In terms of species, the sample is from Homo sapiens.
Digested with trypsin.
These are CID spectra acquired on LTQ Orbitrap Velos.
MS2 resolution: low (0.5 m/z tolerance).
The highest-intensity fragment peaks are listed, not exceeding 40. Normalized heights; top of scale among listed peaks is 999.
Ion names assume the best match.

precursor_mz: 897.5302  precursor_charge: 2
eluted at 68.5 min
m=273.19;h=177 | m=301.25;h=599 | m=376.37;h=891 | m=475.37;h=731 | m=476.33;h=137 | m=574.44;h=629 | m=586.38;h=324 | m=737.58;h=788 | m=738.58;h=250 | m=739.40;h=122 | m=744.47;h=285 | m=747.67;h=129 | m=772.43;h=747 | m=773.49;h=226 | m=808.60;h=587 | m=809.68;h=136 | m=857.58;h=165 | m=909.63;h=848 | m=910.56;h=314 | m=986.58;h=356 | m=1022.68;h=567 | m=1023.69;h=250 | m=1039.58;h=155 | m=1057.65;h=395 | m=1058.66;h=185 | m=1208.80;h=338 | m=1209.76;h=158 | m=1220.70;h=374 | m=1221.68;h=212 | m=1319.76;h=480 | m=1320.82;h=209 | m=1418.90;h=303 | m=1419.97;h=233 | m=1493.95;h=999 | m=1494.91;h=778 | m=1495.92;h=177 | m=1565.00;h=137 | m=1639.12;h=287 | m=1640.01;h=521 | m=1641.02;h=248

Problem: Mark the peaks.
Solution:
376.37 y1+
475.37 y2+
574.44 y3+
737.58 y4+
808.60 y5+
909.63 y6+
1022.68 y7+
1208.80 y8+
1493.95 y11+
747.67 y11++
301.25 b1+
586.38 b4+
772.43 b5+
986.58 b7+
1057.65 b8+
1220.70 b9+
1319.76 b10+
1418.90 b11+
1039.58 b8-H2O+
273.19 a1+
744.47 a5+
857.58 a6+
476.33 y2+ iso1
738.58 y4+ iso1
773.49 b5+ iso1
809.68 y5+ iso1
910.56 y6+ iso1
1023.69 y7+ iso1
1058.66 b8+ iso1
1209.76 y8+ iso1
1221.68 b9+ iso1
1320.82 b10+ iso1
1419.97 b11+ iso1
1494.91 y11+ iso1

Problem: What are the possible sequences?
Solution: (tmt)-APSTWLTAYVVK(tmt)
Certainty: very high, 99%